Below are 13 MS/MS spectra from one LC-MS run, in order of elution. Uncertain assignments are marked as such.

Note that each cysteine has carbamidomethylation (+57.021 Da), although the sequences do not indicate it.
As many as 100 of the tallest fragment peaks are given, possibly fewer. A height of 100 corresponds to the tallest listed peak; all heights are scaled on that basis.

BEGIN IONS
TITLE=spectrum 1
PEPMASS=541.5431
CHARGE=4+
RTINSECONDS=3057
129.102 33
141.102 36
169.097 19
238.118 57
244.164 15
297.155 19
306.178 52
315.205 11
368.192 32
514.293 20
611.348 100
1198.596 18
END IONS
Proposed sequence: AK[GG]DQTKAQAAAPASVPAQAPK [60%] or AKDQTK[GG]AQAAAPASVPAQAPK [30%]
Taxon: Homo sapiens
Peaks accounted for, assuming the first:
129.102: y1-18
141.102: int. AP-28
169.097: int. AP
244.164: y2
297.155: b2-17
306.178: y6^2+
315.205: y3
368.192: int. PAQA
514.293: y5
611.348: y6
1198.596: b11

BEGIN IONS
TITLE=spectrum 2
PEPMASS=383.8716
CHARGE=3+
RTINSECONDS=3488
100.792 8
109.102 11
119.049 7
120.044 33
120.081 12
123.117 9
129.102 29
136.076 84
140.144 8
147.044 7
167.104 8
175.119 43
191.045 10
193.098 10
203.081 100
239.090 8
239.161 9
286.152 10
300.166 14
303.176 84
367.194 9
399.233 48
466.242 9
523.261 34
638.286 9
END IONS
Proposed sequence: K[GG]GVLDGYGAR [99%]
Matched intensity: 55%; Taxon: Homo sapiens; Order taken from the database: K1-G2, G8-A9
Peaks accounted for:
136.076: imm Y
175.119: y1
286.152: y3-17
300.166: b2
303.176: y3
399.233: b3
466.242: y4
523.261: y5
638.286: y6

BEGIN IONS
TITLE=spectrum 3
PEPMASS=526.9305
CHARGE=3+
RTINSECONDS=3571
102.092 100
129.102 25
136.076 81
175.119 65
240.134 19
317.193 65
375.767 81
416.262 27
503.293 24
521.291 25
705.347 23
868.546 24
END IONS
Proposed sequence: EPLYEK[GG]DSSVAAR [90%]
Matched intensity: 51%; Taxon: Homo sapiens; Order taken from the database: E1-K6, D7-S8
Peaks accounted for:
136.076: imm Y
175.119: y1
317.193: y3
416.262: y4
503.293: y5
705.347: y7

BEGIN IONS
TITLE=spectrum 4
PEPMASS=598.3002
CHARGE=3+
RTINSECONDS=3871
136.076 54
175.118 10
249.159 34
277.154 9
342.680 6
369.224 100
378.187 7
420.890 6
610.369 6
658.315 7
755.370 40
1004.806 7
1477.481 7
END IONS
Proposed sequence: YLEYK[GG]QVPSSDPPR [90%]
Matched intensity: 89%; Taxon: Homo sapiens; Order taken from the database: Y1-L2, E3-V7, S9-D11
Peaks accounted for:
136.076: imm Y
175.118: y1
249.159: a2
277.154: b2
369.224: y3
378.187: y7^2+
658.315: y6
755.370: y7

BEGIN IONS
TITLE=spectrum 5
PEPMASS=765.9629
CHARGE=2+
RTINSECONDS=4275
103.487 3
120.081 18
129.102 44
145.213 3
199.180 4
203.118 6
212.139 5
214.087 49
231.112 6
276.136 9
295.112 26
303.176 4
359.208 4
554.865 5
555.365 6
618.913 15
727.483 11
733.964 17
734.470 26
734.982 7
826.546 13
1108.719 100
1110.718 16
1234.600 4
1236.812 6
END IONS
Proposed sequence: FM[Oxidation]KPGKVVLVLAGR [90%]
Matched intensity: 65%; Taxon: Homo sapiens; Order taken from the database: F1-M2, P4-K6, V8-L11, A12-R14
Peaks accounted for:
120.081: imm F
231.112: b2-64
276.136: int. M[Oxidation]K
295.112: b2
303.176: y3
359.208: b3-64
554.865: y11^2+
555.365: y11^2+ 13C
618.913: y12^2+
727.483: y7
733.964: precursor-64^2+
734.470: precursor-64^2+ 13C
826.546: y8
1108.719: y11
1236.812: y12

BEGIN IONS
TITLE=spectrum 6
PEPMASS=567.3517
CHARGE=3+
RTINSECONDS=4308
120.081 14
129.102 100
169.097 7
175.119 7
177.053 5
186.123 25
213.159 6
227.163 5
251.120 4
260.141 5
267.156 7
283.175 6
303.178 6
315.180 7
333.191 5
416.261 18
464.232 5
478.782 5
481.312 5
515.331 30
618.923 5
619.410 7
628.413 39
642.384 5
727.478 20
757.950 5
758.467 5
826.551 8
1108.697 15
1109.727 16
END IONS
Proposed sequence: GKFMKPGKVVLVLAGR [99%]
Matched intensity: 54%; Taxon: Homo sapiens; Order taken from the database: G1-K2, K5-K8, A14-G15
Peaks accounted for:
120.081: imm F
169.097: b2-17
175.119: y1
186.123: b2
213.159: int. VL
260.141: int. MK
283.175: int. KPG
303.178: y3
315.180: b3-18
333.191: b3
416.261: y4
464.232: b4
481.312: int. PGKVV
515.331: y5
628.413: y6
727.478: y7
826.551: y8

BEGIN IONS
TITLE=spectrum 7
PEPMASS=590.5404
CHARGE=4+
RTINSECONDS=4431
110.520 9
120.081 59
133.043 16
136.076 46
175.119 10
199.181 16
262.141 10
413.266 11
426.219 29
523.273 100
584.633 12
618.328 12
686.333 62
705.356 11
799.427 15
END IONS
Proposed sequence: M[Oxidation]KVELCSFSGYK[GG]IYPGHGR [65%] or M[Oxidation]K[GG]VELCSFSGYKIYPGHGR [25%]
Taxon: Homo sapiens
Peaks accounted for, assuming the first:
120.081: imm F
133.043: imm C(cam)
136.076: imm Y
175.119: y1
262.141: y5^2+
426.219: y4
523.273: y5
686.333: y6
799.427: y7

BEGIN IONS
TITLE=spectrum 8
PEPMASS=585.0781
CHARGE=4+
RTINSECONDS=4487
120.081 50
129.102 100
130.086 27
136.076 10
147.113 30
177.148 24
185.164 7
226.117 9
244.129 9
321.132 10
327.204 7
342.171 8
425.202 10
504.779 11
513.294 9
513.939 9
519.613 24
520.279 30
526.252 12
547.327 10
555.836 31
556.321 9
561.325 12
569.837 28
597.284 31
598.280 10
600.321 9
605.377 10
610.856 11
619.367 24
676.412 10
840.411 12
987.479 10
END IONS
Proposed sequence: [Acetyl]-K[GG]RLVCVLLVCSSAVAQLHK [90%]
Matched intensity: 44%; Taxon: Homo sapiens; Order taken from the database: K1-V4, C5-L7, C10-H18
Peaks accounted for:
129.102: y1-18
130.086: y1-17
147.113: y1
327.204: b4^2+
504.779: b7-17^2+
513.294: b7^2+
561.325: b8-17^2+
569.837: b8^2+
600.321: y11^2+
610.856: b9-17^2+
619.367: b9^2+

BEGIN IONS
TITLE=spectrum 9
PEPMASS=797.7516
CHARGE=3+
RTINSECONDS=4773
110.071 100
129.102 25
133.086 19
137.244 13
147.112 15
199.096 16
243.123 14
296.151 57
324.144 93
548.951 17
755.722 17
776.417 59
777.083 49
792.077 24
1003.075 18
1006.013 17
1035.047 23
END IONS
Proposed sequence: none found

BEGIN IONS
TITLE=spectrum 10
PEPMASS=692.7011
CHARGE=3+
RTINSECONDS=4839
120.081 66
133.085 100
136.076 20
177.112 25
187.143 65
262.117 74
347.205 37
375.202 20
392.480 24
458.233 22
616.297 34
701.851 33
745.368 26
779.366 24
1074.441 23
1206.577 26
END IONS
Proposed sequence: FGGLVLSPVGK[GG]QYASPADR [90%]
Matched intensity: 62%; Taxon: Homo sapiens; Order taken from the database: F1-G3, V5-L6, P8-V9, G10-Q12, A14-S15, P16-R19
Peaks accounted for:
120.081: imm F
136.076: imm Y
262.117: b3
347.205: a4
375.202: b4
458.233: y4
616.297: y6
701.851: y12^2+
745.368: y13^2+
779.366: y7
1206.577: y10

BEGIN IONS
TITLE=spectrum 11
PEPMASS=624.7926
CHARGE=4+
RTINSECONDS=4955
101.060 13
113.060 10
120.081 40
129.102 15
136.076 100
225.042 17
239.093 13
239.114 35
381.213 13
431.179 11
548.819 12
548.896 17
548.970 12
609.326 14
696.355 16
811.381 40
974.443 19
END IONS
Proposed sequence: THFGGGK[GG]TTGFGM[Oxidation]IYDSLDYAK [90%]
Matched intensity: 76%; Taxon: Homo sapiens; Order taken from the database: T1-H2, F3-I14, L18-D19, Y20-K22
Peaks accounted for:
120.081: imm F
129.102: y1-18
136.076: imm Y
239.114: b2
381.213: y3
431.179: int. DSLD
609.326: y5
696.355: y6
811.381: y7
974.443: y8

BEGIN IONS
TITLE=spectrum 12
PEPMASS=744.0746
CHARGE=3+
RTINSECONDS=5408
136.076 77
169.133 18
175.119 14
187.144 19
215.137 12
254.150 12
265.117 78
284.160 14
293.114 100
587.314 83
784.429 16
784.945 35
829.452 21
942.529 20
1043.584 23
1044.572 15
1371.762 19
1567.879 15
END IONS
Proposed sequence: YEIASVPVSLQTLK[GG]PVTDR [90%]
Matched intensity: 84%; Taxon: Homo sapiens; Order taken from the database: Y1-E2, I3-V6, P7-V8, S9-Q11, P15-D18
Peaks accounted for:
136.076: imm Y
175.119: y1
187.144: int. TL-28
215.137: int. TL
265.117: a2
284.160: int. SVP
293.114: b2
587.314: y5
829.452: y6
942.529: y7
1043.584: y8
1371.762: y11
1567.879: y13

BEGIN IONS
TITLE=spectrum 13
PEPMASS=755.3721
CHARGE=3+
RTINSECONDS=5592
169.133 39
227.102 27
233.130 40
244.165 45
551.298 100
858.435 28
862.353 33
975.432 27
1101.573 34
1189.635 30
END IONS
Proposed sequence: M[Oxidation]LEDLEDLTSPEEFK[GG]LPK [60%] or other [40%]
Peaks accounted for:
227.102: int. PE
233.130: a2
244.165: y2
551.298: y8^2+
858.435: int. PEEFK[GG]L
862.353: b7
975.432: b8

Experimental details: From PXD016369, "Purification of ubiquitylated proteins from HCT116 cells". Sample: Homo sapiens. Peptides were produced with trypsin as the protease. What were the spectra measured on? Q Exactive.